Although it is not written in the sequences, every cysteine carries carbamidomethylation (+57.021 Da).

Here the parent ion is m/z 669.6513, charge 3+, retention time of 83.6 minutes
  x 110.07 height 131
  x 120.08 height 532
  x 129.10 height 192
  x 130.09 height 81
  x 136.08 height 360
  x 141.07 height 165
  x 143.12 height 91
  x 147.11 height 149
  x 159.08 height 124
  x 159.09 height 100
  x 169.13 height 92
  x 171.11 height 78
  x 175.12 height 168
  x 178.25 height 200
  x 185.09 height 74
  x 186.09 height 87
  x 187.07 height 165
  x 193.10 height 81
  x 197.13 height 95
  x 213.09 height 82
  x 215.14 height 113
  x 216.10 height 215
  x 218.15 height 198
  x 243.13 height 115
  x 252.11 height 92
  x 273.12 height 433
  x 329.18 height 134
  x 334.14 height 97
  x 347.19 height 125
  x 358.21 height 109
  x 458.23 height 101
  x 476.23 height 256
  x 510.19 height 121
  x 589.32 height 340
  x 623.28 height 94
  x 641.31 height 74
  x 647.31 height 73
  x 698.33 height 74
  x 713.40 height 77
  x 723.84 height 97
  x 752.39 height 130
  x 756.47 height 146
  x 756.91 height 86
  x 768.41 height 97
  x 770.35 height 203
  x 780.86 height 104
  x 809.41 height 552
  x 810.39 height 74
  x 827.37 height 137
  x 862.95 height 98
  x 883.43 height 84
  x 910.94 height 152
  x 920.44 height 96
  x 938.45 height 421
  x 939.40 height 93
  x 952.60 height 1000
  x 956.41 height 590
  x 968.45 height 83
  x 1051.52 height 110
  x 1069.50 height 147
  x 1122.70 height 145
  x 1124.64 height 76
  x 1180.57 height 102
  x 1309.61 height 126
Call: ADFINHEEIEGYLEEAK [99%]
Precursor error: +2.6 ppm; Matched intensity: 59%; Backbone bonds with an ion: 16 of 16; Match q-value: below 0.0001; Measured neutral mass: 2005.932 Da; Order taken from the database: none
Annotation: 110.07 [imm(H)], 120.08 [imm(F)], 129.10 [y(1)-18], 130.09 [y(1)-17], 136.08 [imm(Y)], 147.11 [y(1)], 159.08 [a(2)], 187.07 [b(2)], 215.14 [int EI-28], 218.15 [y(2)], 243.13 [int EI], 252.11 [int NH], 329.18 [y(3)-18], 334.14 [b(3)], 347.19 [y(3)], 458.23 [y(4)-18], 476.23 [y(4)], 510.19 [int NHEE], 589.32 [y(5)], 698.33 [b(6)], 723.84 [y(12)(2+)], 752.39 [y(6)], 780.86 [y(13)(2+)], 809.41 [y(7)], 827.37 [b(7)], 910.94 [y(15)(2+)], 920.44 [y(8)-18], 938.45 [y(8)], 939.40 [b(8)-17], 956.41 [b(8)], 968.45 [y(16)(2+)], 1051.52 [y(9)], 1069.50 [b(9)], 1180.57 [y(10)], 1309.61 [y(11)]

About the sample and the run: Sample origin: Moorella thermoacetica ATCC 39073. Conditions of this sample: strain: ATCC 39073. Protease: trypsin. Note that the data were acquired on Orbitrap Fusion Lumos with HCD fragmentation.